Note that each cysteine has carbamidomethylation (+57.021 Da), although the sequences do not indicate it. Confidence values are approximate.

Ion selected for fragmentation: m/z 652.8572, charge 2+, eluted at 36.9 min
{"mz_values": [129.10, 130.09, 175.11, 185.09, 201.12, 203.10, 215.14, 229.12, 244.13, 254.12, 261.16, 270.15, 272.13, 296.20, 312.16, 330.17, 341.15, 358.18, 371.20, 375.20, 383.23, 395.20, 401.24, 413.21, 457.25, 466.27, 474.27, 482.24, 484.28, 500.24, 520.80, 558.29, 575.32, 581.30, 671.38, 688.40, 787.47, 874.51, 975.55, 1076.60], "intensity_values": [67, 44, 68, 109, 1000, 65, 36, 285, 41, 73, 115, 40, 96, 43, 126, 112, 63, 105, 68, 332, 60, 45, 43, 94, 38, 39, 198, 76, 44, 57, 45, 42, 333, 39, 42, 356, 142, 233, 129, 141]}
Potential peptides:
#1 DITTSVLTVNNK (high)
Chemical formula: C55H97N15O21
Precursor mass error: +1.2 ppm
Backbone bonds with an ion: 9 of 11
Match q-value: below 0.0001
Protein: Glycine N-methyltransferase (Gnmt, Q9QXF8)
Protein's organism: Mus musculus
Observed mass: 1303.700 Da
Order not shown by the fragments: D1-I2, N11-K12
Fragment assignments: 129.10 = y1-H2O, 130.09 = y1-NH3, 175.11 = internal-TT-CO, 185.09 = internal-TT-H2O, 201.12 = a2, 203.10 = internal-TT, 215.14 = internal-IT, 229.12 = b2, 244.13 = y2-NH3, 261.16 = y2, 312.16 = b3-H2O, 330.17 = b3, 358.18 = y3-NH3, 375.20 = y3, 401.24 = internal-TSVL, 413.21 = b4-H2O, 457.25 = y4-NH3, 474.27 = y4, 500.24 = b5-H2O, 558.29 = y5-NH3, 575.32 = y5, 671.38 = y6-NH3, 688.40 = y6, 787.47 = y7, 874.51 = y8, 975.55 = y9, 1076.60 = y10

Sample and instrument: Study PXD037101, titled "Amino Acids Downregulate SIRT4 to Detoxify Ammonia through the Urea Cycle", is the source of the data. The specimen is from Mus musculus. Experimental condition: material: liver; extract: carbamyl-lysine peptide immunoenrichment. Proteins were subjected to digestion with trypsin. The fragmentation method was HCD, and the measurements were made on Orbitrap Fusion Lumos.